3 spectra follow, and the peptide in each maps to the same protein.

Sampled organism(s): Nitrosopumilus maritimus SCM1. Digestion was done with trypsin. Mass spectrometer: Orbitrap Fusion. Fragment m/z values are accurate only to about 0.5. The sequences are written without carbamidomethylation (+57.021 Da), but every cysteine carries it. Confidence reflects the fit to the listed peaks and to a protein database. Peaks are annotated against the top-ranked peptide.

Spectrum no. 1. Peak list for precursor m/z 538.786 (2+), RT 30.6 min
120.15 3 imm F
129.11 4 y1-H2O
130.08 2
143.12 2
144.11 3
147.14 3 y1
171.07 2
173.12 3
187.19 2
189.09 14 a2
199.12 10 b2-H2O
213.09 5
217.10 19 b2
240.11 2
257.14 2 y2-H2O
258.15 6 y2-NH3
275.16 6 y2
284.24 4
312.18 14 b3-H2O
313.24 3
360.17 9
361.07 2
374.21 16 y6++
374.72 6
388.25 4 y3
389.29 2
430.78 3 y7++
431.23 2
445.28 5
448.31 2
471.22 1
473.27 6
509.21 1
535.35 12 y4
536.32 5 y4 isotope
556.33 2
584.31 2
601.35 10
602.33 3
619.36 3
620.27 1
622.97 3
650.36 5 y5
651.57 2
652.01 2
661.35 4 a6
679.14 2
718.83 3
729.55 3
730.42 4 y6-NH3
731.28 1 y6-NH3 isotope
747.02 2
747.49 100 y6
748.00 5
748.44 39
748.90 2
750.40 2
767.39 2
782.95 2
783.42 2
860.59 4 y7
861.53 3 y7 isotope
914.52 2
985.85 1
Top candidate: DTIPDFLQK (0.99)

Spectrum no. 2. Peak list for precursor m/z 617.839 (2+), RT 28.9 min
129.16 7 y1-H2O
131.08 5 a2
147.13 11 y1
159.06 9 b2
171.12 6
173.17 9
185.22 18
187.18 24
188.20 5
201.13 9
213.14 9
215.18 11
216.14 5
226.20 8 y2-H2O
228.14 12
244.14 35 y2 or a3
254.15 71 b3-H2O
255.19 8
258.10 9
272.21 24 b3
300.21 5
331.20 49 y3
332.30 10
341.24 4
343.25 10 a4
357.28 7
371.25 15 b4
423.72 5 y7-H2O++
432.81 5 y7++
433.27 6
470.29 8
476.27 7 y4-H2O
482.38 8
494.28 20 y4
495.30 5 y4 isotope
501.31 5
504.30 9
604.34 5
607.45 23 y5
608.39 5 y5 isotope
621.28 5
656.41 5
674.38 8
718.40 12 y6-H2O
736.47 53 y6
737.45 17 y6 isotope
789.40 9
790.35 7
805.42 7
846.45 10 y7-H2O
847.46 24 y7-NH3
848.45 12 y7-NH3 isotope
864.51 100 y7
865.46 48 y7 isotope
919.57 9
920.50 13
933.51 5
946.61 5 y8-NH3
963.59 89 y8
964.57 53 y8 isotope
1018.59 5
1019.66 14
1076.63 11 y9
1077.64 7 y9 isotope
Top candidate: ASIVQELYSPK (0.99)

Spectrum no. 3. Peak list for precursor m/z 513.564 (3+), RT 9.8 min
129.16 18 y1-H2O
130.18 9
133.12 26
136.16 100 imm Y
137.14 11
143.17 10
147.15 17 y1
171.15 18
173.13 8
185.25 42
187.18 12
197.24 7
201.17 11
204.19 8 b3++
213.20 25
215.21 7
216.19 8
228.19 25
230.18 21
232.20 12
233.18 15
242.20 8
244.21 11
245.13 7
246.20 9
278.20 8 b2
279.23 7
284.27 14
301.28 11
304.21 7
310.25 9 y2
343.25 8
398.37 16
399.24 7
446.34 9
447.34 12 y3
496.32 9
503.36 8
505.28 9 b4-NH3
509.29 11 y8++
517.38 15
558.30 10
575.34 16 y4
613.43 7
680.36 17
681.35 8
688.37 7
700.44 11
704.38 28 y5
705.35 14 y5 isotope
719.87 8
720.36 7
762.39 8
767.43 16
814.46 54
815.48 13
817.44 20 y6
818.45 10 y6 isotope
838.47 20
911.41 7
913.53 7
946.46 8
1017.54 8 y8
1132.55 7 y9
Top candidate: YNEDAEIEQHYK (0.99)

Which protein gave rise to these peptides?
FeS assembly protein SufD (Nmar_0496, A9A1A6).

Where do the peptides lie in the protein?
DTIPDFLQK (71-79), ASIVQELYSPK (194-204), YNEDAEIEQHYK (453-464).

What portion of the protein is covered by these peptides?
32 of 466 amino acid residues (7%).